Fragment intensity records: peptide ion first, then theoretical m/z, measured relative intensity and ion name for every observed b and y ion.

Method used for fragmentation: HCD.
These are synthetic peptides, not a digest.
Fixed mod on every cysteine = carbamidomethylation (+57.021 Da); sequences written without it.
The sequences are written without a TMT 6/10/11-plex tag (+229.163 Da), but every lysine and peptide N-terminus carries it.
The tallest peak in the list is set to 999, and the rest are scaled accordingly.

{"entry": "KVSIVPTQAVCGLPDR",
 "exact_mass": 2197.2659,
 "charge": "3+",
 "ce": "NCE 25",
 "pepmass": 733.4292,
 "ions": [[175.119, 90, "y1"], [294.218, 10, "b1^2"], [343.752, 40, "b2^2"], [359.171, 10, "y6^2"], [387.199, 80, "y3"], [387.268, 80, "b3^2"], [408.705, 10, "y7^2"], [443.810, 250, "b4^2"], [493.344, 999, "b5^2"], [508.253, 10, "y9^2"], [541.871, 30, "b6^2"], [557.304, 50, "y5"], [592.394, 80, "b7^2"], [607.303, 300, "y11^2"], [656.424, 110, "b8^2"], [691.942, 160, "b9^2"], [717.335, 110, "y6"], [741.476, 100, "b10^2"], [816.403, 80, "y7"], [821.492, 50, "b11^2"], [850.003, 50, "b12^2"], [886.613, 60, "b4"], [887.440, 80, "y8"], [906.544, 80, "b13^2"], [985.681, 230, "b5"], [1012.584, 60, "b15^2"], [1015.499, 50, "y9"], [1116.547, 40, "y10"], [1183.781, 10, "b7"], [1213.599, 430, "y11"], [1312.668, 40, "y12"], [1425.752, 10, "y13"], [1512.784, 10, "y14"]]}

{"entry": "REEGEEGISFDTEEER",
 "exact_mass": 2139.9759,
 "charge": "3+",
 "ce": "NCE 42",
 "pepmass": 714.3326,
 "ions": [[175.119, 979, "y1"], [193.639, 70, "b1^2"], [258.161, 70, "b2^2"], [304.162, 649, "y2"], [322.682, 210, "b3^2"], [351.193, 90, "b4^2"], [386.271, 100, "b1"], [415.714, 450, "b5^2"], [433.204, 250, "y3"], [480.235, 589, "b6^2"], [508.746, 999, "b7^2"], [515.314, 60, "b2"], [562.247, 130, "y4"], [563.257, 40, "y9^2"], [565.288, 170, "b8^2"], [608.804, 190, "b9^2"], [644.357, 130, "b3"], [663.294, 749, "y5"], [682.338, 20, "b10^2"], [701.378, 40, "b4"], [739.852, 250, "b11^2"], [778.321, 390, "y6"], [790.375, 50, "b12^2"], [830.421, 130, "b5"], [925.390, 190, "y7"], [959.463, 130, "b6"], [1012.422, 390, "y8"], [1016.485, 340, "b7"], [1125.506, 20, "y9"], [1182.527, 50, "y10"]]}

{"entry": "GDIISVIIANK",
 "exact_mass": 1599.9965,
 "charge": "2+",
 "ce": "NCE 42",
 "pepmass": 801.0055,
 "ions": [[287.192, 70, "b1"], [376.276, 250, "y1"], [402.219, 999, "b2"], [487.316, 140, "y7^2"], [490.319, 220, "y2"], [515.303, 460, "b3"], [561.356, 290, "y3"], [600.400, 80, "y9^2"], [628.387, 300, "b4"], [674.440, 190, "y4"], [715.419, 410, "b5"], [787.524, 140, "y5"], [814.487, 320, "b6"], [886.592, 30, "y6"], [927.571, 220, "b7"], [973.624, 100, "y7"], [1040.655, 80, "b8"], [1086.708, 30, "y8"], [1111.692, 20, "b9"], [1199.792, 10, "y9"]]}

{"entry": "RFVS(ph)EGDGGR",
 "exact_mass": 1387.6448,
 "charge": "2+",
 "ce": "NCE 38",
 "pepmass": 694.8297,
 "ions": [[175.119, 180, "y1"], [232.140, 20, "y2"], [289.162, 999, "y3"], [386.271, 180, "b1"], [404.189, 20, "y4"], [461.210, 150, "y5"], [533.340, 20, "b2"], [590.253, 80, "y6"]]}

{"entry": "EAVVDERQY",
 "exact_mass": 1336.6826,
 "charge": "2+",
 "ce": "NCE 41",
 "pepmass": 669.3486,
 "ions": [[182.081, 90, "y1"], [310.140, 40, "y2"], [359.213, 400, "b1"], [430.250, 589, "b2"], [466.241, 220, "y3"], [514.782, 70, "b7^2"], [529.318, 729, "b3"], [595.283, 999, "y4"], [628.387, 270, "b4"], [710.310, 50, "y5"], [743.414, 799, "b5"], [809.379, 40, "y6"], [872.456, 150, "b6"], [908.447, 40, "y7"], [979.484, 150, "y8"]]}

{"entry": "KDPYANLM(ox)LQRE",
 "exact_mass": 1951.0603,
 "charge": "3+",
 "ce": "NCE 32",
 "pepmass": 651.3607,
 "ions": [[294.218, 20, "b1^2"], [351.731, 999, "b2^2"], [481.789, 30, "b4^2"], [517.308, 30, "b5^2"], [574.329, 50, "b6^2"], [630.871, 30, "b7^2"], [702.455, 10, "b2"], [704.389, 10, "b8^2"], [1250.620, 30, "y10"]]}

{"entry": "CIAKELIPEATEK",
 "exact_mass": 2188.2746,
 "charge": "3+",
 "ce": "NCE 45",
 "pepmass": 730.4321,
 "ions": [[376.276, 709, "y1"], [390.201, 490, "b1"], [466.294, 240, "b4^2"], [503.285, 230, "b2"], [505.318, 160, "y2"], [530.815, 999, "b5^2"], [574.322, 230, "b3"], [587.357, 390, "b6^2"], [606.366, 190, "y3"], [643.899, 80, "b7^2"], [677.403, 260, "y4"], [806.446, 130, "y5"], [903.498, 659, "y6"], [907.510, 50, "b12^2"], [931.580, 90, "b4"], [1016.583, 160, "y7"], [1060.623, 210, "b5"], [1129.667, 70, "y8"], [1173.707, 70, "b6"], [1258.709, 30, "y9"]]}

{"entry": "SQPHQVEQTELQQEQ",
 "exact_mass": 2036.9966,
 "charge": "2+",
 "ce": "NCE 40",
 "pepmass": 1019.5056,
 "ions": [[147.076, 40, "y1"], [317.202, 243, "b1"], [445.261, 999, "b2"], [518.275, 648, "b7^2"], [542.314, 94, "b3"], [582.304, 364, "b8^2"], [632.828, 108, "b9^2"], [679.372, 783, "b4"], [697.349, 121, "b10^2"], [753.891, 27, "b11^2"], [807.431, 661, "b5"], [906.500, 297, "b6"], [1035.542, 216, "b7"], [1163.601, 94, "b8"], [1264.648, 27, "b9"], [1393.691, 54, "b10"]]}

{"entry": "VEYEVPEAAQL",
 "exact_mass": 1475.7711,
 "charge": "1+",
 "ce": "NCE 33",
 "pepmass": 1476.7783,
 "ions": [[260.160, 10, "y2"], [329.239, 90, "b1"], [458.281, 180, "b2"], [621.345, 130, "b3"], [628.330, 110, "y6"], [727.398, 10, "y7"], [750.387, 999, "b4"], [849.456, 629, "b5"], [946.508, 20, "b6"], [1075.551, 90, "b7"], [1146.588, 80, "b8"], [1217.625, 50, "b9"], [1345.684, 20, "b10"]]}

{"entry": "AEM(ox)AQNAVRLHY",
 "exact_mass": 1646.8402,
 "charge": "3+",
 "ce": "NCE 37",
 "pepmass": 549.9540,
 "ions": [[182.081, 170, "y1"], [301.207, 190, "b1"], [319.140, 210, "y2"], [379.719, 10, "y6^2"], [430.250, 999, "b2"], [432.224, 40, "y3"], [436.741, 20, "y7^2"], [536.288, 20, "y9^2"], [577.285, 769, "b3"], [588.325, 180, "y4"], [608.819, 340, "b9^2"], [648.322, 350, "b4"], [665.361, 140, "b10^2"], [687.394, 380, "y5"], [733.890, 40, "b11^2"], [758.431, 420, "y6"], [776.381, 80, "b5"], [872.474, 789, "y7"], [890.424, 30, "b6"], [961.461, 20, "b7"], [1000.532, 110, "y8"], [1071.569, 40, "y9"]]}